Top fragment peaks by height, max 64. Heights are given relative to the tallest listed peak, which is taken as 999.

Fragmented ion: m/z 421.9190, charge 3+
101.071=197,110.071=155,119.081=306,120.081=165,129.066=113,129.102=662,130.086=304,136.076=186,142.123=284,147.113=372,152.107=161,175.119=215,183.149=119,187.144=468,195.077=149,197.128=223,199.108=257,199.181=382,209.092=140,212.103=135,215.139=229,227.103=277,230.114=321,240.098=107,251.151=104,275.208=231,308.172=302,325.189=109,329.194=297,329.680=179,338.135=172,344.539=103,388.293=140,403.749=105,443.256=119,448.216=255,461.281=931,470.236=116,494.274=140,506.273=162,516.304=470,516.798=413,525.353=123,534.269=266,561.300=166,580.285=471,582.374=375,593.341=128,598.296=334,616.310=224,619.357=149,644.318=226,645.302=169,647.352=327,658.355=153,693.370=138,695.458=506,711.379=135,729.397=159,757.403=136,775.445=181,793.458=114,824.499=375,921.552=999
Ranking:
1) LTQPELGHLKK	99%
Modifications: none
Formula: C57H98N16O16
Intensity explained: 59%
Observed mass: 1262.735 Da
Order not fixed by the main ion series: L1-T2
Interpreted peaks: y1 (147.113), y2 (275.208), y3 (388.293), y4 (525.353), y5 (582.374), y6 (695.458), y7 (824.499), y8 (921.552), y8^2+ (461.281), b2 (215.139), y1-H2O (129.102), y1-NH3 (130.086), y7-H2O^2+ (403.749), y9-H2O^2+ (516.304), y9-NH3^2+ (516.798), b2-H2O (197.128), b3-H2O (325.189), a2 (187.144), internal-PE-CO (199.108), internal-PE-H2O (209.092), internal-TQ-H2O (212.103), internal-PE (227.103), internal-TQ (230.114), internal-HL (251.151), internal-LGH (308.172), internal-PELGH (534.269), internal-PELGHL (647.352), imm Q (101.071), imm H (110.071)

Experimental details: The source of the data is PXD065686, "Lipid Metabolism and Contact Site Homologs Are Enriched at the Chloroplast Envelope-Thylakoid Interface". Organism of origin: Lathyrus oleraceus. Experimental condition: material: chloroplast membrane fraction; extract: sucrose gradient membrane fraction, in-gel tryptic digest. Digestion was done with trypsin. Analysis was carried out on Orbitrap Eclipse.